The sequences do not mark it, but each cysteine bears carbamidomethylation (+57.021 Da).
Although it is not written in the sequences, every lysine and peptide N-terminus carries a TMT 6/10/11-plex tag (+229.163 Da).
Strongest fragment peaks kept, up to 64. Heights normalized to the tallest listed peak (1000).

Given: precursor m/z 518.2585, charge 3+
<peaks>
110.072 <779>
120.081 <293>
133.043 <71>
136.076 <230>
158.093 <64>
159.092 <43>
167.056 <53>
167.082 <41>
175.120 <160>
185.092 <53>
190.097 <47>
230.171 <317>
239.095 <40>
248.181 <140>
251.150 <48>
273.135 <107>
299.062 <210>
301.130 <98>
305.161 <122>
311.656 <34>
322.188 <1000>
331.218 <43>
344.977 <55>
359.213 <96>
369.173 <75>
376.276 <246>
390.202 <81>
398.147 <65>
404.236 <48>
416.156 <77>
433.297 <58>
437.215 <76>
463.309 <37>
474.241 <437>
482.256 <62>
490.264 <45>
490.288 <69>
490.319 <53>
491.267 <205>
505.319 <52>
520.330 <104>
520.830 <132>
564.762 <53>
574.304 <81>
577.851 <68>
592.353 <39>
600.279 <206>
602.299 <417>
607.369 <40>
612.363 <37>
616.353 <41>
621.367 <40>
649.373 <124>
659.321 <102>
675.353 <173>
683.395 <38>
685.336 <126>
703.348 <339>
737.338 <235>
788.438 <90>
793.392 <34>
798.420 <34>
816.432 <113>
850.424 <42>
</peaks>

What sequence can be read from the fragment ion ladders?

In neutral form, the 3+ precursor at m/z 518.2585 has a mass of 1551.754 Da.

We read the y series from the C-terminus, starting from water plus a proton (19.018):
y1 175.120: +156.102 = R
y2 322.188: +147.068 = F
y3 437.215: +115.027 = D
y4 600.279: +163.064 = Y
y5 737.338: +137.059 = H
y6 850.424: +113.086 = L/I
MH+ - last y ion: 702.34 = a stretch that the mass alone does not identify

b series | from N-terminus | start H+ (1.007):
b1 359.213: +358.206 = E with the terminal +229.16
b2 474.241: +115.028 = a mass that would fit D
b3 602.299: +128.058 = Q
b4 703.348: +101.049 = T
b5 816.432: +113.084 = L/I

Combined: E{115.028}QTLHYDFR. These steps give only the mass of each gap. Each L may be isoleucine.

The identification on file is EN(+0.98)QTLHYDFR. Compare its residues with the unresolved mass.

Gap 115.028 -> N(+0.98) (115.027)
The peptide's calculated mass is 1551.752 Da.

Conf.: near certain, 98%
Explained peaks:
H immonium: 110.07
F immonium: 120.08
Y immonium: 136.08
y1-17: 158.09
y1: 175.12
intact tag: 230.17
int LH: 251.15
int HY-28: 273.14
int HY: 301.13
y2-17: 305.16
y2: 322.19
a1: 331.22
b1: 359.21
y5^2: 369.17
int HYD: 416.16
y3: 437.22
b2: 474.24
a3: 574.30
y4: 600.28
b3: 602.30
a4: 675.35
b4-18: 685.34
b4: 703.35
y5: 737.34
a5: 788.44
b5-18: 798.42
b5: 816.43
y6: 850.42